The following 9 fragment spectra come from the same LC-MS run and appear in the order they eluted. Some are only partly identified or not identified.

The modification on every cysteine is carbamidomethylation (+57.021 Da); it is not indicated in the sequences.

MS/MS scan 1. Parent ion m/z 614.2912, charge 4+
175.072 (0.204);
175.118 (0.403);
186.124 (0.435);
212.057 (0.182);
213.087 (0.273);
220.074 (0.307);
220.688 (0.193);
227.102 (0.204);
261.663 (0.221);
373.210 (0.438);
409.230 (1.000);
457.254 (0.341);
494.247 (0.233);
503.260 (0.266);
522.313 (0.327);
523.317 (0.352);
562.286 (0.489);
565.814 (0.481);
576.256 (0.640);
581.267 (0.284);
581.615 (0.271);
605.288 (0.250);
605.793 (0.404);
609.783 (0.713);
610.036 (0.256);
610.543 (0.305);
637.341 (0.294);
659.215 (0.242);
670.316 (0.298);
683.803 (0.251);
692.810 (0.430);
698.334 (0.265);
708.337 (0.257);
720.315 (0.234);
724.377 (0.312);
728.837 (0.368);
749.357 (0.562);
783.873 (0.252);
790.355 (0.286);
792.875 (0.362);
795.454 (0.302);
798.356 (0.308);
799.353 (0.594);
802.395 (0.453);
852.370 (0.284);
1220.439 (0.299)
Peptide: Q(deam)GKPEEEAKPDEQGQDEGKPEK
Confidence in the match: 0.50
Competing matches: QGKPEEEAKPDEQGQDEGKPEK picked at isotope +1 (prob. 0.35)
Marked peaks, taking the likeliest candidate:
175.072 (0.204) = unknown;
175.118 (0.403) = unknown;
186.124 (0.435) = unknown;
212.057 (0.182) = unknown;
213.087 (0.273) = unknown;
220.074 (0.307) = unknown;
220.688 (0.193) = unknown;
227.102 (0.204) = unknown;
261.663 (0.221) = unknown;
373.210 (0.438) = y3;
409.230 (1.000) = unknown;
457.254 (0.341) = unknown;
494.247 (0.233) = y9^2+;
503.260 (0.266) = unknown;
522.313 (0.327) = unknown;
523.317 (0.352) = unknown;
562.286 (0.489) = unknown;
565.814 (0.481) = unknown;
576.256 (0.640) = unknown;
581.267 (0.284) = unknown;
581.615 (0.271) = unknown;
605.288 (0.250) = unknown;
605.793 (0.404) = b11^2+;
609.783 (0.713) = p-H2O^4+;
610.036 (0.256) = p-NH3^4+;
610.543 (0.305) = unknown;
637.341 (0.294) = unknown;
659.215 (0.242) = unknown;
670.316 (0.298) = b6;
683.803 (0.251) = unknown;
692.810 (0.430) = unknown;
698.334 (0.265) = unknown;
708.337 (0.257) = unknown;
720.315 (0.234) = y13-NH3^2+;
724.377 (0.312) = unknown;
728.837 (0.368) = y13^2+;
749.357 (0.562) = unknown;
783.873 (0.252) = y14-H2O^2+;
790.355 (0.286) = unknown;
792.875 (0.362) = y14^2+;
795.454 (0.302) = unknown;
798.356 (0.308) = unknown;
799.353 (0.594) = b7;
802.395 (0.453) = y7;
852.370 (0.284) = b8-H2O;
1220.439 (0.299) = unknown

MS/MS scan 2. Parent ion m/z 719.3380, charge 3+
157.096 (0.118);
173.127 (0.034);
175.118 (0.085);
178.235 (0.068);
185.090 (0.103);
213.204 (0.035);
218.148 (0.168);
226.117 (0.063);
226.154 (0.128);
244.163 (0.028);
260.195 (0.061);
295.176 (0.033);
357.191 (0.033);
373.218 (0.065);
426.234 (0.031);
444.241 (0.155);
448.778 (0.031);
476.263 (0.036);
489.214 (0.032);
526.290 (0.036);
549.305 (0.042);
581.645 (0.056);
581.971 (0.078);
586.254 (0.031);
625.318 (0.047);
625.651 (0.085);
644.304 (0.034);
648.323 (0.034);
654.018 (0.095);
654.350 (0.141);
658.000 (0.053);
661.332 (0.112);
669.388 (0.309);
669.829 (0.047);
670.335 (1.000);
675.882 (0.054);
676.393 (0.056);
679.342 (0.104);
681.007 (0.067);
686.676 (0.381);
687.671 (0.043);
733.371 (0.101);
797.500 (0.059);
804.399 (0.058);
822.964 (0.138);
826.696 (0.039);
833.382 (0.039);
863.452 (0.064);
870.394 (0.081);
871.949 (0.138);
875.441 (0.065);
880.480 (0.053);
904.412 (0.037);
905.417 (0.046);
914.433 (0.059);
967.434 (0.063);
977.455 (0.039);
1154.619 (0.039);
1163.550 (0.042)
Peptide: S(ph)PM(ox)PKS(ph)PVEEVKPKPEAK picked at isotope +2
Confidence in the match: 0.99
Competing matches: none in contention
Marked peaks:
157.096 (0.118) = unknown;
173.127 (0.034) = unknown;
175.118 (0.085) = unknown;
178.235 (0.068) = unknown;
185.090 (0.103) = unknown;
213.204 (0.035) = unknown;
218.148 (0.168) = y2;
226.117 (0.063) = unknown;
226.154 (0.128) = unknown;
244.163 (0.028) = unknown;
260.195 (0.061) = unknown;
295.176 (0.033) = unknown;
357.191 (0.033) = unknown;
373.218 (0.065) = unknown;
426.234 (0.031) = y4-H2O;
444.241 (0.155) = y4;
448.778 (0.031) = y8^2+;
476.263 (0.036) = unknown;
489.214 (0.032) = unknown;
526.290 (0.036) = unknown;
549.305 (0.042) = unknown;
581.645 (0.056) = unknown;
581.971 (0.078) = unknown;
586.254 (0.031) = unknown;
625.318 (0.047) = unknown;
625.651 (0.085) = unknown;
644.304 (0.034) = unknown;
648.323 (0.034) = unknown;
654.018 (0.095) = unknown;
654.350 (0.141) = unknown;
658.000 (0.053) = unknown;
661.332 (0.112) = unknown;
669.388 (0.309) = y6;
669.829 (0.047) = unknown;
670.335 (1.000) = unknown;
675.882 (0.054) = y12^2+;
676.393 (0.056) = unknown;
679.342 (0.104) = unknown;
681.007 (0.067) = unknown;
686.676 (0.381) = unknown;
687.671 (0.043) = unknown;
733.371 (0.101) = unknown;
797.500 (0.059) = unknown;
804.399 (0.058) = unknown;
822.964 (0.138) = y15-H3PO4^2+;
826.696 (0.039) = unknown;
833.382 (0.039) = unknown;
863.452 (0.064) = y15-NH3^2+;
870.394 (0.081) = unknown;
871.949 (0.138) = y15^2+;
875.441 (0.065) = unknown;
880.480 (0.053) = unknown;
904.412 (0.037) = b15^2+;
905.417 (0.046) = unknown;
914.433 (0.059) = unknown;
967.434 (0.063) = unknown;
977.455 (0.039) = unknown;
1154.619 (0.039) = y10;
1163.550 (0.042) = unknown

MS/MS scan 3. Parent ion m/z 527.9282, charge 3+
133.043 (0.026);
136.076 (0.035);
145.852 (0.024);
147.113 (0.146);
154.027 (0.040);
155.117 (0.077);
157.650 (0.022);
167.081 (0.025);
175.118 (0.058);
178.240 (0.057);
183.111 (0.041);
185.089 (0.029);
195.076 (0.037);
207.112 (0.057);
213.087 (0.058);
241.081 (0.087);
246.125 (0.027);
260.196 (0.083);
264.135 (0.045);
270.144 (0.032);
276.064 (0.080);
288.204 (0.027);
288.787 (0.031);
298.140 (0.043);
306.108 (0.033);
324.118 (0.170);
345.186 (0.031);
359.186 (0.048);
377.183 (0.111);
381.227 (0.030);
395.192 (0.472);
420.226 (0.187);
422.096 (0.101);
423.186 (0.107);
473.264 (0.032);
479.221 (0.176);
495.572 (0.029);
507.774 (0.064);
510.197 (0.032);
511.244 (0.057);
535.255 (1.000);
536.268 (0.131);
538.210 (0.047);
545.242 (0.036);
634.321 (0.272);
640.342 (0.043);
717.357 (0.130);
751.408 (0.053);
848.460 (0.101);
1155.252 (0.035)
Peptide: FLAEQQSEIDCLK picked at isotope +1
Confidence in the match: 0.80
Competing matches: none in contention
Marked peaks:
133.043 (0.026) = imm(C(cam));
136.076 (0.035) = unknown;
145.852 (0.024) = unknown;
147.113 (0.146) = y1;
154.027 (0.040) = unknown;
155.117 (0.077) = unknown;
157.650 (0.022) = unknown;
167.081 (0.025) = unknown;
175.118 (0.058) = unknown;
178.240 (0.057) = unknown;
183.111 (0.041) = unknown;
185.089 (0.029) = unknown;
195.076 (0.037) = unknown;
207.112 (0.057) = unknown;
213.087 (0.058) = unknown;
241.081 (0.087) = unknown;
246.125 (0.027) = unknown;
260.196 (0.083) = y2;
264.135 (0.045) = unknown;
270.144 (0.032) = unknown;
276.064 (0.080) = unknown;
288.204 (0.027) = unknown;
288.787 (0.031) = unknown;
298.140 (0.043) = unknown;
306.108 (0.033) = unknown;
324.118 (0.170) = unknown;
345.186 (0.031) = unknown;
359.186 (0.048) = unknown;
377.183 (0.111) = unknown;
381.227 (0.030) = unknown;
395.192 (0.472) = unknown;
420.226 (0.187) = y3;
422.096 (0.101) = unknown;
423.186 (0.107) = unknown;
473.264 (0.032) = unknown;
479.221 (0.176) = unknown;
495.572 (0.029) = unknown;
507.774 (0.064) = unknown;
510.197 (0.032) = unknown;
511.244 (0.057) = unknown;
535.255 (1.000) = y4;
536.268 (0.131) = unknown;
538.210 (0.047) = unknown;
545.242 (0.036) = unknown;
634.321 (0.272) = unknown;
640.342 (0.043) = unknown;
717.357 (0.130) = b6;
751.408 (0.053) = unknown;
848.460 (0.101) = unknown;
1155.252 (0.035) = unknown

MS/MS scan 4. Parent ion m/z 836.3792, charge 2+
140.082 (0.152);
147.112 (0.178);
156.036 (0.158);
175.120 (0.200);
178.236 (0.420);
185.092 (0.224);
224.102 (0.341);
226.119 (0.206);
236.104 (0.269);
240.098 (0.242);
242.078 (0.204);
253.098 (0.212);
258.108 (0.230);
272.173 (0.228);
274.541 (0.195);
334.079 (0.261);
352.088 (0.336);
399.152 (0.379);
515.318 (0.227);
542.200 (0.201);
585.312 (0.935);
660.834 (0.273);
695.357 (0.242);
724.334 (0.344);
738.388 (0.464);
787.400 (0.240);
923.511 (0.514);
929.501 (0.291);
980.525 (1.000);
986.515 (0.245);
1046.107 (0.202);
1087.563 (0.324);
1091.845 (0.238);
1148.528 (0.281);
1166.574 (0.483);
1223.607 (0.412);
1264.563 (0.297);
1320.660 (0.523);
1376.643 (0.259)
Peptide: PSS(ph)PGGEGPQLGAAGGPR
Confidence in the match: 0.98
Competing matches: none in contention
Marked peaks:
140.082 (0.152) = unknown;
147.112 (0.178) = unknown;
156.036 (0.158) = unknown;
175.120 (0.200) = y1;
178.236 (0.420) = unknown;
185.092 (0.224) = b2;
224.102 (0.341) = unknown;
226.119 (0.206) = PQ internal;
236.104 (0.269) = unknown;
240.098 (0.242) = unknown;
242.078 (0.204) = unknown;
253.098 (0.212) = unknown;
258.108 (0.230) = unknown;
272.173 (0.228) = y2;
274.541 (0.195) = unknown;
334.079 (0.261) = b3-H2O;
352.088 (0.336) = b3;
399.152 (0.379) = unknown;
515.318 (0.227) = unknown;
542.200 (0.201) = unknown;
585.312 (0.935) = y7;
660.834 (0.273) = y15^2+;
695.357 (0.242) = y16-H3PO4^2+;
724.334 (0.344) = unknown;
738.388 (0.464) = unknown;
787.400 (0.240) = p-H3PO4^2+;
923.511 (0.514) = y10;
929.501 (0.291) = unknown;
980.525 (1.000) = y11;
986.515 (0.245) = unknown;
1046.107 (0.202) = unknown;
1087.563 (0.324) = unknown;
1091.845 (0.238) = unknown;
1148.528 (0.281) = unknown;
1166.574 (0.483) = y13;
1223.607 (0.412) = y14;
1264.563 (0.297) = unknown;
1320.660 (0.523) = y15;
1376.643 (0.259) = unknown

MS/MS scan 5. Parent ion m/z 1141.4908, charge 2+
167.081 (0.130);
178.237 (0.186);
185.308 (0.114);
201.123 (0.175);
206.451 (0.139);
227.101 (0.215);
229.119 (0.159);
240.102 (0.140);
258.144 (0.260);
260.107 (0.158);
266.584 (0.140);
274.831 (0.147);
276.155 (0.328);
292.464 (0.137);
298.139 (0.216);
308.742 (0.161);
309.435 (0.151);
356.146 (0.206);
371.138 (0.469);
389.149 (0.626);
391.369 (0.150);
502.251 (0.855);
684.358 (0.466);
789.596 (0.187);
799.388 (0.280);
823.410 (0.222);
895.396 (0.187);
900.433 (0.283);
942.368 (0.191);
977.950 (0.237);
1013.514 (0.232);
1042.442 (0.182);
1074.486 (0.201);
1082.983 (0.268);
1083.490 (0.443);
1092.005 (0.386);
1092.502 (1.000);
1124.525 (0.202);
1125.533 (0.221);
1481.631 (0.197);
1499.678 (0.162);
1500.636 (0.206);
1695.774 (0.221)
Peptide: EVCVSGGDHTQLTDLS(ph)PEEK picked at isotope +1
Confidence in the match: 0.99
Competing matches: none in contention
Marked peaks:
167.081 (0.130) = unknown;
178.237 (0.186) = unknown;
185.308 (0.114) = unknown;
201.123 (0.175) = a2;
206.451 (0.139) = unknown;
227.101 (0.215) = PE internal;
229.119 (0.159) = b2;
240.102 (0.140) = unknown;
258.144 (0.260) = y2-H2O;
260.107 (0.158) = VC internal;
266.584 (0.140) = unknown;
274.831 (0.147) = unknown;
276.155 (0.328) = y2;
292.464 (0.137) = unknown;
298.139 (0.216) = unknown;
308.742 (0.161) = unknown;
309.435 (0.151) = unknown;
356.146 (0.206) = PEE internal;
371.138 (0.469) = b3-H2O;
389.149 (0.626) = b3;
391.369 (0.150) = unknown;
502.251 (0.855) = y4;
684.358 (0.466) = y6-H3PO4;
789.596 (0.187) = unknown;
799.388 (0.280) = y7-H3PO4;
823.410 (0.222) = unknown;
895.396 (0.187) = unknown;
900.433 (0.283) = y8-H3PO4;
942.368 (0.191) = unknown;
977.950 (0.237) = y18-H3PO4^2+;
1013.514 (0.232) = y9-H3PO4;
1042.442 (0.182) = unknown;
1074.486 (0.201) = unknown;
1082.983 (0.268) = unknown;
1083.490 (0.443) = unknown;
1092.005 (0.386) = p-H3PO4^2+;
1092.502 (1.000) = p-H3PO4^2+ isotope;
1124.525 (0.202) = unknown;
1125.533 (0.221) = unknown;
1481.631 (0.197) = b14-H2O;
1499.678 (0.162) = unknown;
1500.636 (0.206) = unknown;
1695.774 (0.221) = y16-H3PO4

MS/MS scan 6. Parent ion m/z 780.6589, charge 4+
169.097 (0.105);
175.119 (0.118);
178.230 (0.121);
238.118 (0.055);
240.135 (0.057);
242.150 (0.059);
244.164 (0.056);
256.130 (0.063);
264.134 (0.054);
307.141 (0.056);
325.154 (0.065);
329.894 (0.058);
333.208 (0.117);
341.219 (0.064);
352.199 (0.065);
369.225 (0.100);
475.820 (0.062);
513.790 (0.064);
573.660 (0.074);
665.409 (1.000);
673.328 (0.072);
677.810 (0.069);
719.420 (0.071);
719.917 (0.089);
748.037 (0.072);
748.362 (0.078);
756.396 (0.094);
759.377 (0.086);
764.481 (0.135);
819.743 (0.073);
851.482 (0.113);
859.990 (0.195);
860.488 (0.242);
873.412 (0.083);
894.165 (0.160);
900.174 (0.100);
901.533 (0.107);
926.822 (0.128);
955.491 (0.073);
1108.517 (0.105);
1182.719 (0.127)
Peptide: PASS(ph)PPSQSASPVKPPSPGTPALHVPAKPPR
Confidence in the match: 0.45
Competing matches: PASSPPSQSAS(ph)PVKPPSPGTPALHVPAKPPR (prob. 0.25); PASSPPSQS(ph)ASPVKPPSPGTPALHVPAKPPR (prob. 0.05); PASSPPS(ph)QSASPVKPPSPGTPALHVPAKPPR (prob. 0.05)
Marked peaks, taking the likeliest candidate:
169.097 (0.105) = b2;
175.119 (0.118) = y1;
178.230 (0.121) = unknown;
238.118 (0.055) = b3-H2O;
240.135 (0.057) = unknown;
242.150 (0.059) = unknown;
244.164 (0.056) = unknown;
256.130 (0.063) = b3;
264.134 (0.054) = unknown;
307.141 (0.056) = unknown;
325.154 (0.065) = b4-H3PO4;
329.894 (0.058) = unknown;
333.208 (0.117) = y6^2+;
341.219 (0.064) = unknown;
352.199 (0.065) = y3-NH3;
369.225 (0.100) = y3;
475.820 (0.062) = unknown;
513.790 (0.064) = unknown;
573.660 (0.074) = y17^3+;
665.409 (1.000) = y6;
673.328 (0.072) = unknown;
677.810 (0.069) = unknown;
719.420 (0.071) = y14^2+;
719.917 (0.089) = y14^2+ isotope;
748.037 (0.072) = unknown;
748.362 (0.078) = unknown;
756.396 (0.094) = y30^4+;
759.377 (0.086) = unknown;
764.481 (0.135) = y7;
819.743 (0.073) = unknown;
851.482 (0.113) = y17-NH3^2+;
859.990 (0.195) = y17^2+;
860.488 (0.242) = y17^2+ isotope;
873.412 (0.083) = unknown;
894.165 (0.160) = unknown;
900.174 (0.100) = unknown;
901.533 (0.107) = y8;
926.822 (0.128) = unknown;
955.491 (0.073) = y28^3+;
1108.517 (0.105) = unknown;
1182.719 (0.127) = y11

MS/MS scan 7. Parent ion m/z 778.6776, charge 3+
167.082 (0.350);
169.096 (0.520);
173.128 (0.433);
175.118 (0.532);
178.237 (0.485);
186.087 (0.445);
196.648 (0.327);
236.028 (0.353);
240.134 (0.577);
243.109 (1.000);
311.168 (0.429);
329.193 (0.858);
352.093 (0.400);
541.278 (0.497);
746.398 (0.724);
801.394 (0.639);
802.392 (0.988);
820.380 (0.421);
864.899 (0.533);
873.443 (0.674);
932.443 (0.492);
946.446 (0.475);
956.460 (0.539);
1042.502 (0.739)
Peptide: ANGLPSGPETAS(ph)EPGSPYPDGPR picked at isotope +1
Confidence in the match: 0.45
Competing matches: ANGLPS(ph)GPETASEPGSPYPDGPR picked at isotope +1 (prob. 0.30); ANGLPSGPET(ph)ASEPGSPYPDGPR picked at isotope +1 (prob. 0.15)
Marked peaks, taking the likeliest candidate:
167.082 (0.350) = unknown;
169.096 (0.520) = unknown;
173.128 (0.433) = unknown;
175.118 (0.532) = y1;
178.237 (0.485) = unknown;
186.087 (0.445) = b2;
196.648 (0.327) = unknown;
236.028 (0.353) = unknown;
240.134 (0.577) = unknown;
243.109 (1.000) = b3;
311.168 (0.429) = unknown;
329.193 (0.858) = y3;
352.093 (0.400) = unknown;
541.278 (0.497) = y5;
746.398 (0.724) = unknown;
801.394 (0.639) = y7;
802.392 (0.988) = y7 isotope;
820.380 (0.421) = unknown;
864.899 (0.533) = unknown;
873.443 (0.674) = unknown;
932.443 (0.492) = unknown;
946.446 (0.475) = unknown;
956.460 (0.539) = unknown;
1042.502 (0.739) = y10

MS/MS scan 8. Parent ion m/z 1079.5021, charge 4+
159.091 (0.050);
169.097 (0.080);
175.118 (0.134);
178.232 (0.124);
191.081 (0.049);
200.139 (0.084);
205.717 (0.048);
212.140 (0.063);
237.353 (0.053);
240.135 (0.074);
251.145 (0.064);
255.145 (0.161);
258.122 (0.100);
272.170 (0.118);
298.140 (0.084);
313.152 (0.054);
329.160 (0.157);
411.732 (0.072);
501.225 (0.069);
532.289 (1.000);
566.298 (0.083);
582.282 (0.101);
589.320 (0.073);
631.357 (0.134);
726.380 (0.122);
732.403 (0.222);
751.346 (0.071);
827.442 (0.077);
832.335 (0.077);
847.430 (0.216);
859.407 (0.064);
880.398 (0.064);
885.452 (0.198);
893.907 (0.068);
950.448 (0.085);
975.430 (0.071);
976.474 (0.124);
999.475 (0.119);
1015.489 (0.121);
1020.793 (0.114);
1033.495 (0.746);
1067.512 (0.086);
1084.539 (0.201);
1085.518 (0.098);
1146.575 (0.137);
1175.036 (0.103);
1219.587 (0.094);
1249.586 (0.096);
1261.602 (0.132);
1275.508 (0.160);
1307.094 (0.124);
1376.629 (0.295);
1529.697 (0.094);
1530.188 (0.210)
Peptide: DSILHLHS(ph)PTQVDSGITDNGGGTLDVNIDDIGEDTVPYPR picked at isotope +2
Confidence in the match: 0.50
Competing matches: DSILHLHSPTQVDSGIT(ph)DN(deam)GGGTLDVNIDDIGEDTVPYPR picked at isotope +1 (prob. 0.15); DSILHLHSPTQVDS(ph)GITDNGGGTLDVNIDDIGEDTVPYPR picked at isotope +2 (prob. 0.05)
Marked peaks, taking the likeliest candidate:
159.091 (0.050) = unknown;
169.097 (0.080) = unknown;
175.118 (0.134) = y1;
178.232 (0.124) = unknown;
191.081 (0.049) = unknown;
200.139 (0.084) = unknown;
205.717 (0.048) = unknown;
212.140 (0.063) = unknown;
237.353 (0.053) = unknown;
240.135 (0.074) = unknown;
251.145 (0.064) = unknown;
255.145 (0.161) = y2-NH3;
258.122 (0.100) = unknown;
272.170 (0.118) = y2;
298.140 (0.084) = b3-H2O;
313.152 (0.054) = unknown;
329.160 (0.157) = unknown;
411.732 (0.072) = unknown;
501.225 (0.069) = unknown;
532.289 (1.000) = y4;
566.298 (0.083) = b5;
582.282 (0.101) = unknown;
589.320 (0.073) = unknown;
631.357 (0.134) = y5;
726.380 (0.122) = unknown;
732.403 (0.222) = y6;
751.346 (0.071) = unknown;
827.442 (0.077) = unknown;
832.335 (0.077) = unknown;
847.430 (0.216) = y7;
859.407 (0.064) = unknown;
880.398 (0.064) = unknown;
885.452 (0.198) = b8-H3PO4;
893.907 (0.068) = unknown;
950.448 (0.085) = unknown;
975.430 (0.071) = unknown;
976.474 (0.124) = y8;
999.475 (0.119) = unknown;
1015.489 (0.121) = y9-H2O;
1020.793 (0.114) = unknown;
1033.495 (0.746) = y9;
1067.512 (0.086) = unknown;
1084.539 (0.201) = unknown;
1085.518 (0.098) = unknown;
1146.575 (0.137) = y10;
1175.036 (0.103) = unknown;
1219.587 (0.094) = unknown;
1249.586 (0.096) = unknown;
1261.602 (0.132) = y11;
1275.508 (0.160) = unknown;
1307.094 (0.124) = unknown;
1376.629 (0.295) = y12;
1529.697 (0.094) = unknown;
1530.188 (0.210) = unknown

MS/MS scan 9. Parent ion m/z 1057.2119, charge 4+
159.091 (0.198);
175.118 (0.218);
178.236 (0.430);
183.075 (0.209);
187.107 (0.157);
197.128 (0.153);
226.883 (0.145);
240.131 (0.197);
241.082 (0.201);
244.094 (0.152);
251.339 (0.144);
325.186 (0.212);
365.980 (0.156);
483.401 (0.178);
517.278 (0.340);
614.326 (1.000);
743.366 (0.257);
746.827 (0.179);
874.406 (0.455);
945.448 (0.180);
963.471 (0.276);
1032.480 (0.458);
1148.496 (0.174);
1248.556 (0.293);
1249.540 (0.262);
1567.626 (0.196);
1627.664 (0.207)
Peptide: DVAGAS(ph)WGNVSGEEEEEEDGPAVLVEQLTDSAMEPTGPSR picked at isotope +1
Confidence in the match: 0.35
Competing matches: DVAGASWGNVS(ph)GEEEEEEDGPAVLVEQLTDSAMEPTGPSR picked at isotope +1 (prob. 0.20)
Marked peaks, taking the likeliest candidate:
159.091 (0.198) = imm(W);
175.118 (0.218) = y1;
178.236 (0.430) = unknown;
183.075 (0.209) = unknown;
187.107 (0.157) = a2;
197.128 (0.153) = unknown;
226.883 (0.145) = unknown;
240.131 (0.197) = unknown;
241.082 (0.201) = unknown;
244.094 (0.152) = unknown;
251.339 (0.144) = unknown;
325.186 (0.212) = GPAV internal;
365.980 (0.156) = unknown;
483.401 (0.178) = unknown;
517.278 (0.340) = y5;
614.326 (1.000) = y6;
743.366 (0.257) = y7;
746.827 (0.179) = unknown;
874.406 (0.455) = y8;
945.448 (0.180) = y9;
963.471 (0.276) = unknown;
1032.480 (0.458) = y10;
1148.496 (0.174) = unknown;
1248.556 (0.293) = y12;
1249.540 (0.262) = unknown;
1567.626 (0.196) = unknown;
1627.664 (0.207) = unknown

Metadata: The sample under study is from Mus musculus. Mice were injected in the cortex or striatum with mouse alpha-synuclein preformed fibrils (PFFs) or monomeric alpha-synuclein as control to model early synucleinopathy. Phosphoproteomics of sensorimotor cortex homogenates 3 months post-injection compares PFF- versus monomer-injected animals for each injection site. Sample conditions: strain: C57; material: sensorimotor cortex homogenate; treatment: alpha-synuclein preformed fibrils; time: 3 months post-injection; extract: phosphopeptide enrichment (PolyMAC). Protease used: trypsin. Mass spectrometer Orbitrap Fusion Lumos, fragmentation HCD.